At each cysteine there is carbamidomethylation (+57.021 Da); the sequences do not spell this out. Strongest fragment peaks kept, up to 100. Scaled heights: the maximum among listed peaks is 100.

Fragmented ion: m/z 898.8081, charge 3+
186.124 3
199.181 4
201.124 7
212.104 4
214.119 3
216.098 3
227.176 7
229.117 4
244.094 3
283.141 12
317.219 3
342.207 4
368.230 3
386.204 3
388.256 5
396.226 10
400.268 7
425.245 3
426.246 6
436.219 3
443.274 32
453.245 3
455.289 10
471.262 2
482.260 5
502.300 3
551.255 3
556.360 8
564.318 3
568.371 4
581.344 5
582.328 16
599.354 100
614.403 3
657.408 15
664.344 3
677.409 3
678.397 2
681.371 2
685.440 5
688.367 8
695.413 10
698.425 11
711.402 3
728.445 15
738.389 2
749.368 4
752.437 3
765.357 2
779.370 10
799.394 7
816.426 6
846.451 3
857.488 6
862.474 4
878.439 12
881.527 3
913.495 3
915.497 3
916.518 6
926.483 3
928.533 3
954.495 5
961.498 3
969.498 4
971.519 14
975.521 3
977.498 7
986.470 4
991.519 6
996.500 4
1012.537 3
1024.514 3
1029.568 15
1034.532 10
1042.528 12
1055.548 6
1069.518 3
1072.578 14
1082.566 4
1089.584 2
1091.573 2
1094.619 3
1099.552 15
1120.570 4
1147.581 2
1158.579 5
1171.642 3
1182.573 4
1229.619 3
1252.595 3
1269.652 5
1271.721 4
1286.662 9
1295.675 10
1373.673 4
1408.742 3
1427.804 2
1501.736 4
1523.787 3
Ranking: {"LLIDICGGEAGPVIDVTNENTLPKR": "99%"}
Modifications: only the fixed ones
Monoisotopic mass: 2693.4058 Da
Precursor error: -1.2 ppm
Bond coverage: 15 of 24
Species: Enterobacter cloacae
Precursor neutral mass: 2693.402 Da
Marked peaks: 199.181 is a2; 227.176 is b2; 244.094 is internal-GGE; 400.268 is y3; 455.289 is b4; 568.371 is b5; 614.403 is y5; 728.445 is y6; 857.488 is y7; 862.474 is y16^2+; 954.495 is y8-17; 971.519 is y8; 1024.514 is b10-18; 1042.528 is b10; 1055.548 is y9-17; 1072.578 is y9; 1099.552 is b11; 1120.570 is y21^2+; 1171.642 is y10; 1269.652 is y11-17; 1286.662 is y11; 1295.675 is b13; 1408.742 is b14; 1523.787 is b15

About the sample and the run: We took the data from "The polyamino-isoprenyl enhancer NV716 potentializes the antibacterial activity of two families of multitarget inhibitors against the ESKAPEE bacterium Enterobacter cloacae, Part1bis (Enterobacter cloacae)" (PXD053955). Organism: Enterobacter cloacae. The digest was prepared with trypsin. For these measurements the instrument was Q Exactive Plus. Where isotope peaks gave a fragment's charge, it was converted to its singly charged m/z.